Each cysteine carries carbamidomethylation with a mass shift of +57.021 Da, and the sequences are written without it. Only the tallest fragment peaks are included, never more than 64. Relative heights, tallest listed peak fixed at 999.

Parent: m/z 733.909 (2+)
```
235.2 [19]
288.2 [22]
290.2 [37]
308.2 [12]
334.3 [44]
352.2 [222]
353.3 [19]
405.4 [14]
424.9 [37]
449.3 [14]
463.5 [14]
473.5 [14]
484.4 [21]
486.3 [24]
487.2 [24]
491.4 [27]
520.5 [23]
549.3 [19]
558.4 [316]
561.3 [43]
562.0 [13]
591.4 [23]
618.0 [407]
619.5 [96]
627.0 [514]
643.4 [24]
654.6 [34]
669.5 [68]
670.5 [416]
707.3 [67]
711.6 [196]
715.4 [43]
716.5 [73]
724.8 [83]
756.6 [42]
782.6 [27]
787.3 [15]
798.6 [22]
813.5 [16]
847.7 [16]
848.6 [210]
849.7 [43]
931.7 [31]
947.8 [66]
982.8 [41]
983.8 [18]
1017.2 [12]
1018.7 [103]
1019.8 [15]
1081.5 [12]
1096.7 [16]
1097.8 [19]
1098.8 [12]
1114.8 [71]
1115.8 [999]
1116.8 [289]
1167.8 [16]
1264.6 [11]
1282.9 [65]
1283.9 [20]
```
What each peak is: 334.3 [b3-H2O], 352.2 [b3], 424.9 [y8++], 484.4 [y4], 520.5 [b5], 558.4 [y11++], 591.4 [a6], 618.0 [y12-H2O++], 619.5 [b6], 627.0 [y12++], 654.6 [y6], 711.6 [y7], 724.8 [precursor-H2O++], 756.6 [b7], 848.6 [y8], 849.7 [y8 isotope], 947.8 [y9], 1018.7 [y10], 1019.8 [y10 isotope], 1096.7 [b11], 1115.8 [y11], 1116.8 [y11 isotope], 1167.8 [b12], 1282.9 [b13], 1283.9 [b13 isotope]
Likeliest peptide: TLHPAVHGGILADR[Label:13C(6)15N(4)]
Reliability: 0.99
Molecular formula: C58[13C]6H105N17[15N]4O18
Bond coverage: 11 of 13
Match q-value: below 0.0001
From protein: Bifunctional purine biosynthesis protein PurH (purH, A6QFT1)
Location: 64-77
Species: Staphylococcus aureus
Observed mass: 1465.803 Da

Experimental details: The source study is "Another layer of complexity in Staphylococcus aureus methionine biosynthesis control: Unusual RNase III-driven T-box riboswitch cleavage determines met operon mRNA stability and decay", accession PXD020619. Material from Staphylococcus aureus subsp. aureus str. Newman was analysed. Recorded for this sample: strain: Newman; material: cells; medium: chemically defined medium without methionine; treatment: methionine addition after methionine deprivation; dose: 10 mM methionine. Peptides were generated by digestion with trypsin. Fragment masses are of low resolution, good to about 0.5 m/z.